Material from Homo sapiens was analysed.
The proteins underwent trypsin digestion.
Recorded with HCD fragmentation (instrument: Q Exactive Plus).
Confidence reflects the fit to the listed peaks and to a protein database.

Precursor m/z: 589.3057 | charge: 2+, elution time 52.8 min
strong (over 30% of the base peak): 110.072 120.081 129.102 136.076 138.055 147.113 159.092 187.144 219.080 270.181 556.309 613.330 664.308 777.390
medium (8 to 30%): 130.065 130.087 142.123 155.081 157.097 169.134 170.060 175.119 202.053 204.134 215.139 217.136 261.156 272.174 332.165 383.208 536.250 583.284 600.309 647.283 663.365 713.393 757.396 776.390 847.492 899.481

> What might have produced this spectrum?
1. LTWLQNM(ox)AGK, 99%

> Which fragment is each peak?
129.102: y1-18
130.087: y1-17
147.113: y1
159.092: immonium W
187.144: a2
204.134: y2
215.139: b2
383.208: b3-18
536.250: y5
600.309: y6-64
647.283: y6-17
664.308: y6
713.393: y7-64
777.390: y7

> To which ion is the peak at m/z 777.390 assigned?
It is y7 at m/z 777.390: the last 7 residues (LQNMAGK), charge 1+.